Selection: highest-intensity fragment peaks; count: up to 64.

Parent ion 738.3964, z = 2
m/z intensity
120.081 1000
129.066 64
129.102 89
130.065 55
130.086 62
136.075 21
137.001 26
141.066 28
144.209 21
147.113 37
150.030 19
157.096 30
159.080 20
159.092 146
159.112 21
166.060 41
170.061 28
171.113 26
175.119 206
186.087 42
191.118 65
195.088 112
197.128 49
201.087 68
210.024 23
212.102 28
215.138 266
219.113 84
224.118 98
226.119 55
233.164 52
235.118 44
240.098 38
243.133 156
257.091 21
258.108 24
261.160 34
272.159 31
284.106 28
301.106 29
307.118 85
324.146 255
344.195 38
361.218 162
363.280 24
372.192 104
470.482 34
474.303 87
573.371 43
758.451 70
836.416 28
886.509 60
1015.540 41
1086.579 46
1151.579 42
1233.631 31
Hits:
#1 ELFAEQGQVLSVR (prob. 50%)
#2 ELFAEQGQVISVR (prob. 50%)
I/L variants: identical fragment masses.
Neutral mass: 1474.778 Da
Fragment annotation (best match):
m/z 120.081: imm(F)
m/z 215.138: a2
m/z 175.119: y1
m/z 361.218: y3
m/z 243.133: b2
m/z 372.192: b3-H2O
m/z 474.303: y4
m/z 219.113: internal FA
m/z 758.451: y7
m/z 201.087: internal AE
m/z 191.118: internal FA-CO
m/z 886.509: y8
m/z 233.164: internal LF-CO
m/z 1086.579: y10
m/z 573.371: y5
m/z 186.087: internal QG
m/z 240.098: internal EQ-H2O
m/z 344.195: y3-NH3
m/z 261.160: internal LF
m/z 258.108: internal EQ

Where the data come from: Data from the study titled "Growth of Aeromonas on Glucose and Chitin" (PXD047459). Species listed for the study: Aeromonas bestiarum and Aeromonas rivuli. Sample details: strain: DSM 13956; material: culture supernatant (secretome); medium: M9 minimal medium with amorphous chitin 0.5 g/L. Digestion protease: trypsin. The fragmentation method was HCD, and the measurements were made on Q Exactive HF.